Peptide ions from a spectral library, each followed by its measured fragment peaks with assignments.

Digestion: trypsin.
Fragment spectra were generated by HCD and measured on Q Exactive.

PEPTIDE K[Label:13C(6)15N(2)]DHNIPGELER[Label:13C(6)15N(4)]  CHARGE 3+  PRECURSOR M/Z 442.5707
• 101.07 → 20;
• 102.06 → 28 (imm E);
• 110.07 → 55 (imm H);
• 120.08 → 38;
• 127.09 → 15;
• 129.10 → 56;
• 136.08 → 77;
• 137.10 → 38;
• 137.12 → 99;
• 147.11 → 19;
• 155.08 → 27;
• 155.13 → 49;
• 167.10 → 12;
• 169.13 → 13;
• 173.13 → 17;
• 175.12 → 17;
• 185.13 → 83 (y1);
• 185.17 → 12;
• 197.13 → 13;
• 199.18 → 16;
• 215.14 → 14;
• 226.16 → 17;
• 233.13 → 18;
• 243.11 → 17;
• 249.16 → 12;
• 252.13 → 22 (b4^2+);
• 257.96 → 12;
• 263.07 → 17;
• 270.15 → 15;
• 277.15 → 11;
• 282.18 → 48;
• 284.13 → 24 (internal-PGE);
• 285.66 → 30;
• 294.67 → 53;
• 298.14 → 11;
• 299.17 → 15;
• 300.16 → 12 (b5-17^2+);
• 301.19 → 18;
• 320.68 → 11;
• 355.69 → 56 (y6^2+);
• 367.14 → 12 (internal-DHN);
• 371.19 → 12 (b3-18);
• 371.24 → 14;
• 389.20 → 18 (b3);
• 390.24 → 52;
• 411.24 → 43;
• 427.26 → 25 (y3);
• 434.72 → 15;
• 469.28 → 12;
• 485.22 → 14;
• 486.22 → 27 (b4-17);
• 503.24 → 27 (b4);
• 524.33 → 41;
• 539.29 → 14;
• 556.30 → 20 (y4);
• 588.33 → 13 (a5);
• 613.32 → 81 (y5);
• 616.33 → 15 (b5);
• 623.40 → 12;
• 640.34 → 14;
• 641.35 → 15;
• 706.42 → 31;
• 710.37 → 100 (y6);
• 748.41 → 14
ID confidence: firm

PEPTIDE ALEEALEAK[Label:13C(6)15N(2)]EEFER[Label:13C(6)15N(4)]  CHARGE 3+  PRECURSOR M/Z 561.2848
• 101.07 → 11;
• 102.06 → 26 (imm E);
• 110.07 → 29;
• 120.08 → 41 (imm F);
• 129.10 → 26;
• 130.09 → 5;
• 136.08 → 37;
• 137.10 → 12;
• 137.12 → 56;
• 142.11 → 4;
• 143.12 → 14;
• 147.11 → 8;
• 155.08 → 5;
• 155.13 → 9;
• 157.13 → 100 (a2);
• 159.08 → 8;
• 169.13 → 7;
• 173.09 → 4 (internal-EA-28);
• 173.13 → 13;
• 175.12 → 16;
• 183.15 → 4;
• 185.13 → 67 (b2);
• 185.17 → 4;
• 187.14 → 19;
• 197.13 → 9;
• 199.18 → 4;
• 201.09 → 9 (internal-EA);
• 201.12 → 15;
• 207.11 → 7;
• 213.09 → 17;
• 214.09 → 9;
• 215.14 → 18 (internal-LE-28);
• 231.10 → 5 (internal-EE-28);
• 241.08 → 9 (internal-EE-18);
• 243.14 → 19 (internal-LE);
• 258.15 → 9;
• 259.09 → 12 (internal-EE);
• 284.13 → 9;
• 312.12 → 12 (internal-EEA-18);
• 312.15 → 7;
• 314.17 → 16 (b3);
• 330.13 → 17 (internal-EEA);
• 397.21 → 4;
• 425.02 → 10;
• 425.21 → 5 (b4-18);
• 461.24 → 4 (y3);
• 463.74 → 8 (y7^2+);
• 519.25 → 9 (y8-18^2+);
• 528.26 → 4 (y8^2+);
• 539.74 → 4;
• 584.80 → 9 (y9^2+);
• 590.28 → 4 (y4);
• 620.32 → 14 (y10^2+);
• 676.34 → 7;
• 684.84 → 8 (b12^2+);
• 693.40 → 11;
• 719.32 → 16 (y5);
• 735.40 → 4;
• 740.34 → 7;
• 740.86 → 10 (b13-17^2+);
• 749.36 → 18 (b13^2+);
• 855.43 → 15 (y6);
• 926.47 → 25 (y7);
• 1055.51 → 18 (y8)
ID confidence: firm

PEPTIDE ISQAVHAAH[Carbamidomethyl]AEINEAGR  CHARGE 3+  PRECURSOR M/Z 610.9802
• 101.07 → 60 (imm Q);
• 105.07 → 17;
• 110.07 → 56 (imm H);
• 117.10 → 9;
• 120.08 → 20;
• 129.10 → 25;
• 133.04 → 9;
• 136.08 → 12;
• 137.12 → 15;
• 143.12 → 8;
• 155.12 → 8;
• 158.09 → 8 (y1-17);
• 167.09 → 16;
• 173.13 → 37 (a2);
• 175.12 → 21 (y1);
• 181.06 → 9;
• 191.12 → 9;
• 200.10 → 8 (internal-QA);
• 201.12 → 18 (b2);
• 209.10 → 14 (internal-HA);
• 216.10 → 33 (internal-SQ);
• 219.12 → 13;
• 239.10 → 8;
• 266.13 → 10 (internal-AH[Carbamidomethyl]);
• 287.13 → 26 (internal-SQA);
• 303.18 → 27 (y3);
• 308.17 → 11 (internal-AVH);
• 311.17 → 16 (b3-18);
• 329.18 → 9 (b3);
• 355.07 → 22;
• 400.22 → 10 (b4);
• 412.23 → 9;
• 432.22 → 9 (y4);
• 486.75 → 11 (b9^2+);
• 496.55 → 8;
• 496.89 → 10;
• 511.23 → 9;
• 527.26 → 11 (y9^2+);
• 530.25 → 11;
• 538.27 → 19;
• 538.60 → 27;
• 546.26 → 31 (y5);
• 555.94 → 12;
• 562.78 → 11 (y10^2+);
• 573.29 → 33 (y16^3+);
• 581.26 → 10;
• 586.79 → 9 (b11^2+);
• 598.29 → 25 (y11^2+);
• 608.35 → 19;
• 659.35 → 26 (y6);
• 666.83 → 73 (y12^2+);
• 716.36 → 38 (y13^2+);
• 751.88 → 60 (y14^2+);
• 788.39 → 29 (y7);
• 806.89 → 10;
• 807.39 → 30 (y15-17^2+);
• 815.90 → 14 (y15^2+);
• 816.41 → 18 (y15^2+ 13C);
• 835.44 → 8;
• 850.41 → 8 (y16-18^2+);
• 859.42 → 100 (y8);
• 1053.51 → 13 (y9);
• 1124.55 → 20 (y10);
• 1195.57 → 12
ID confidence: good